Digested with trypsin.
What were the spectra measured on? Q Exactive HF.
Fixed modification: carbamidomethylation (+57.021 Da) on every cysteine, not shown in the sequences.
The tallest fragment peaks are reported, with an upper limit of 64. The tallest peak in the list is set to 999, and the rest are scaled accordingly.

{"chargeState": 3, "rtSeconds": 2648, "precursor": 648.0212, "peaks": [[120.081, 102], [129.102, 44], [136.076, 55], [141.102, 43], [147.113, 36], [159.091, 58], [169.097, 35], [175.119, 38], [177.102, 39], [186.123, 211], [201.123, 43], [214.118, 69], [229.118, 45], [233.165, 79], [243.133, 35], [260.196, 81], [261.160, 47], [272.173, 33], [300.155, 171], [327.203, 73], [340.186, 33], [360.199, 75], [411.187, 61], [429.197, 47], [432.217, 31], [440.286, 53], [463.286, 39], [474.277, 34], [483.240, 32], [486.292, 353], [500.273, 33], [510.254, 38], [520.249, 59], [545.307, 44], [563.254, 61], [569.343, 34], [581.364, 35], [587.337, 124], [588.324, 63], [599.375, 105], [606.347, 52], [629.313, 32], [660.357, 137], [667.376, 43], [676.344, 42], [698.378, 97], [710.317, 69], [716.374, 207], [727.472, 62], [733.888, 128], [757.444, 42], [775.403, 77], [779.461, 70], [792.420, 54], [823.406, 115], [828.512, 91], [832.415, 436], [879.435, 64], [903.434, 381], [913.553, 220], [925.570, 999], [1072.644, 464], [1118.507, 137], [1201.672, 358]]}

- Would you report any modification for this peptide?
  None to report.

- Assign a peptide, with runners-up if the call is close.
  NVEGLEVEFPTKLPELK - 0.99

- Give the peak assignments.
  y(8) at 925.570, y(9) at 1072.644, y(10) at 1201.672, y(4) at 486.292, a(2) at 186.123, internal-EGL at 300.155, y(5) at 599.375, Imm-F at 120.081, y(7) at 828.512, y(2) at 260.196, internal-PTK at 327.203, b(2) at 214.118, y(6) at 727.472, internal-PTKL at 440.286, internal-EGLE at 429.197, internal-VE at 229.118, y(1)-H2O at 129.102, internal-VE-CO at 201.123, y(8)++ at 463.286, y(1) at 147.113, internal-LE at 243.133, y(5)-H2O at 581.364, internal-LPE at 340.186

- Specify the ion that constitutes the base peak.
  That peak, m/z 925.570, is y(8): the last 8 residues (PTKLPELK), charge 1+.

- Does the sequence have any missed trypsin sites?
  1 found, after K12.

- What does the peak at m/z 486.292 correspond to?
  Assignment for m/z 486.292: y(4), i.e. the last 4 residues (PELK), charge 1+.

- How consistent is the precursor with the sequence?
  Since the calculated m/z is 648.0226, the error works out to -2.1 ppm.